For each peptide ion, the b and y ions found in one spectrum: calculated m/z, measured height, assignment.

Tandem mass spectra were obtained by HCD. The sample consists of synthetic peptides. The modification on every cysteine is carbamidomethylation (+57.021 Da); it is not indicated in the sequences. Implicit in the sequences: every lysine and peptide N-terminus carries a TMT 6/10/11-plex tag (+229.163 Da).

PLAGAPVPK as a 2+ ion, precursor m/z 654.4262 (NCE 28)
376.276 0.030 (y1); 440.307 0.270 (b2); 473.328 1.000 (y2); 511.344 0.380 (b3); 568.366 0.180 (b4);
572.397 0.030 (y3); 639.403 0.740 (b5); 669.450 0.640 (y4); 736.456 0.040 (b6); 740.487 0.070 (y5);
797.508 0.250 (y6); 835.524 0.330 (b7); 868.545 0.150 (y7); 981.629 0.030 (y8)

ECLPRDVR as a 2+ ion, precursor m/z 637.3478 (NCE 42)
175.119 0.480 (y1); 274.187 1.000 (y2); 359.213 0.120 (b1); 389.214 0.050 (y3); 443.244 0.050 (b5^2);
500.758 0.100 (b6^2); 519.243 0.230 (b2); 632.328 0.170 (b3); 885.481 0.040 (b5); 1000.508 0.140 (b6)

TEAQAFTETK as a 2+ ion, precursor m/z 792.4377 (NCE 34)
331.218 0.570 (b1); 376.276 0.680 (y1); 460.260 1.000 (b2); 477.323 0.940 (y2); 531.298 0.630 (b3);
606.366 0.340 (y3); 659.356 0.850 (b4); 707.414 0.570 (y4); 730.393 0.690 (b5); 854.482 0.510 (y5);
877.462 0.360 (b6); 925.519 0.460 (y6); 978.509 0.160 (b7); 1053.578 0.220 (y7); 1107.552 0.280 (b8);
1124.615 0.340 (y8); 1208.600 0.110 (b9); 1253.657 0.150 (y9)

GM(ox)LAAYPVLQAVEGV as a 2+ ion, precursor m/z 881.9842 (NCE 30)
118.086 0.020 (y1); 175.108 0.010 (y2); 304.150 0.040 (y3); 403.219 0.020 (y4); 474.256 0.020 (y5);
547.311 0.020 (b3); 602.314 0.020 (y6); 618.348 0.080 (b4); 689.385 0.280 (b5); 852.449 1.000 (b6);
911.520 0.020 (y9); 949.501 0.010 (b7); 1048.570 0.400 (b8); 1161.654 0.190 (b9); 1289.713 0.060 (b10);
1360.750 0.050 (b11); 1459.818 0.010 (b12)

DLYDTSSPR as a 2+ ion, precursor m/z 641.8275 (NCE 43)
175.119 0.333 (y1); 272.172 0.333 (y2); 345.197 0.969 (b1); 359.204 0.104 (y3); 446.236 0.104 (y4);
458.281 0.500 (b2); 547.283 1.000 (y5); 621.345 0.312 (b3); 662.310 0.094 (y6); 736.371 0.750 (b4);
825.374 0.073 (y7); 837.419 0.115 (b5); 924.451 0.094 (b6); 938.458 0.271 (y8); 1011.483 0.042 (b7)

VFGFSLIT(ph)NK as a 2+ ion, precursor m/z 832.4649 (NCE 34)
329.239 1.000 (b1); 376.276 0.370 (y1); 476.307 0.320 (b2); 490.319 0.640 (y2); 533.328 0.260 (b3);
680.397 0.260 (b4); 767.429 0.250 (b5); 880.513 0.250 (b6); 984.533 0.020 (y6); 993.597 0.180 (b7);
1335.691 0.040 (y9)

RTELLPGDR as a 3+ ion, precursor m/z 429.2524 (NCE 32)
175.119 0.560 (y1); 193.639 0.040 (b1^2); 222.614 0.210 (y4^2); 244.163 0.030 (b2^2); 279.156 0.030 (y5^2);
290.146 0.010 (y2); 308.684 0.340 (b3^2); 347.167 0.060 (y3); 365.226 0.160 (b4^2); 386.271 0.020 (b1);
421.768 0.560 (b5^2); 444.220 0.750 (y4); 470.295 0.050 (b6^2); 498.806 0.160 (b7^2); 556.319 1.000 (b8^2);
557.304 0.100 (y5); 616.362 0.020 (b3); 670.388 0.090 (y6); 729.446 0.030 (b4); 799.431 0.020 (y7);
842.530 0.050 (b5)

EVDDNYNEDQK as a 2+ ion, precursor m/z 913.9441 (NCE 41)
359.213 1.000 (b1); 376.276 0.390 (y1); 458.281 0.260 (b2); 504.334 0.750 (y2); 573.308 0.600 (b3);
619.361 0.180 (y3); 688.335 0.800 (b4); 748.404 0.090 (y4); 802.378 0.360 (b5); 862.447 0.120 (y5);
965.441 0.110 (b6); 1025.510 0.070 (y6); 1079.484 0.110 (b7); 1139.553 0.070 (y7); 1208.527 0.050 (b8);
1254.580 0.040 (y8); 1323.554 0.110 (b9); 1369.607 0.020 (y9); 1451.612 0.020 (b10); 1468.675 0.030 (y10)

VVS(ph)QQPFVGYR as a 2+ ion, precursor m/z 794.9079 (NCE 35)
175.119 0.530 (y1); 329.239 1.000 (b1); 338.182 0.060 (y2); 395.204 0.240 (y3); 428.307 0.420 (b2);
494.272 0.150 (y4); 641.341 0.060 (y5); 738.393 0.620 (y6); 851.423 0.090 (b5); 866.452 0.140 (y7);
994.510 0.160 (y8)

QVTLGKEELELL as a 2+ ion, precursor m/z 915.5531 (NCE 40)
132.102 0.030 (y1); 358.229 1.000 (b1); 457.297 0.460 (b2); 543.358 0.120 (b6^2); 558.345 0.410 (b3);
607.879 0.240 (b7^2); 671.429 0.210 (b4); 672.400 0.600 (b8^2); 728.450 0.160 (b5); 728.942 0.220 (b9^2);
793.464 0.320 (b10^2); 850.006 0.090 (b11^2); 1159.677 0.120 (y8); 1272.761 0.050 (y9)